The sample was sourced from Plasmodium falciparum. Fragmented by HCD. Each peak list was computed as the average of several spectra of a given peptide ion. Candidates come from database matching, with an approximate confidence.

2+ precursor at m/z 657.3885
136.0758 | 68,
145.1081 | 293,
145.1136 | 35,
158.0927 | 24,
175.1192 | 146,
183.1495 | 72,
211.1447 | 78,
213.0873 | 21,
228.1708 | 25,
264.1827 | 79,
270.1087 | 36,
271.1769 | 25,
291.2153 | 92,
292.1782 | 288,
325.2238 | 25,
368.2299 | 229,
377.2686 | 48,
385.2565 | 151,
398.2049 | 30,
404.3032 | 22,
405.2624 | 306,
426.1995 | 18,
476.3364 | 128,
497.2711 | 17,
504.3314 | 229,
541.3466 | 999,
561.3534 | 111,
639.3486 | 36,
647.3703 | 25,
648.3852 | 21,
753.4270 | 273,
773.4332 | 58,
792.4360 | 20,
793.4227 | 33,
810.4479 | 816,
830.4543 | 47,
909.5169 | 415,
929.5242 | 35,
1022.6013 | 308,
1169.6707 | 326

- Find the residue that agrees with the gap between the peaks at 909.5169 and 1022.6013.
  Delta = 113.0844; match: leucine or isoleucine (L/I) (residue mass 113.0841).

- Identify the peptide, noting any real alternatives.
  1. [iTRAQ4plex]-FLVGPDGVPLR [0.99]

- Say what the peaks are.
  cleaved tag at 145.1081, y1-NH3 at 158.0927, y1 at 175.1192, PL-CO internal at 183.1495, PL internal at 211.1447, PD internal at 213.0873, a1 at 264.1827, GPD internal at 270.1087, y5++ at 271.1769, b1 at 292.1782, y3-NH3 at 368.2299, a2 at 377.2686, y3 at 385.2565, b2 at 405.2624, a3 at 476.3364, b3 at 504.3314, y5 at 541.3466, b4 at 561.3534, y6-NH3 at 639.3486, p-H2O++ at 648.3852, y7 at 753.4270, b6 at 773.4332, y8-H2O at 792.4360, y8-NH3 at 793.4227, y8 at 810.4479, b7 at 830.4543, y9 at 909.5169, b8 at 929.5242, y10 at 1022.6013

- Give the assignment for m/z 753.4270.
  The peak at m/z 753.4270 comes from y7, that is, the last 7 residues (PDGVPLR), charge 1+.

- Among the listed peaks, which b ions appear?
  b1, b2, b3, b4, b6, b7 and b8.

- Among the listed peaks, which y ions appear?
  y1, y3, y5, y7, y8, y9 and y10.